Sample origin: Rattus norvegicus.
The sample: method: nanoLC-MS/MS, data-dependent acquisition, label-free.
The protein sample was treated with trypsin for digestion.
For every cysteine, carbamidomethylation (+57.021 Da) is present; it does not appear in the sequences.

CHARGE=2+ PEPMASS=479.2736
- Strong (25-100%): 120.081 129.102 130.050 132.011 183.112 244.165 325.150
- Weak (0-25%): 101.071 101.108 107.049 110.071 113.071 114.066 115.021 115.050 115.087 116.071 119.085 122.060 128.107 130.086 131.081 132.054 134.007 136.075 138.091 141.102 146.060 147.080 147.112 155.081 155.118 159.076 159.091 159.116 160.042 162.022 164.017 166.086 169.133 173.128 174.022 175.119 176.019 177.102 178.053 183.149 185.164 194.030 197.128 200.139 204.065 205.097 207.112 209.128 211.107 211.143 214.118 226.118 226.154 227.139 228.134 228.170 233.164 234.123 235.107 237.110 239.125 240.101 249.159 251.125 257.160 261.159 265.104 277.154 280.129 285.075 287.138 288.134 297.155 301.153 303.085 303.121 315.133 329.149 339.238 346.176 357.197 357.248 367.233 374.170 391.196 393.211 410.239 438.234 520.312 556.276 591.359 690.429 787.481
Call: [Gln->pyro-Glu]-QVNLYIPK
Est. probability: 99%
Modified residues: cyclisation to pyroglutamate on the N-terminus
Error: -0.5 ppm
Matched intensity: 59%
Bonds covered: 6 of 7
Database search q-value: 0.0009
Order taken from the database: Q1-V2
Fragment matches:
- 101.071: immonium Q
- 101.108: immonium K
- 129.102: y1-H2O
- 130.086: y1-NH3
- 136.075: immonium Y
- 147.112: y1
- 183.112: a2
- 183.149: int. IP-CO
- 200.139: int. NL-CO
- 211.107: b2
- 211.143: int. IP
- 214.118: int. VN
- 226.154: y2-H2O
- 227.139: y2-NH3
- 228.134: int. NL
- 244.165: y2
- 249.159: int. LY-CO
- 277.154: int. LY
- 297.155: a3
- 325.150: b3
- 339.238: y3-H2O
- 357.248: y3
- 391.196: int. NLY
- 410.239: a4
- 438.234: b4
- 520.312: y4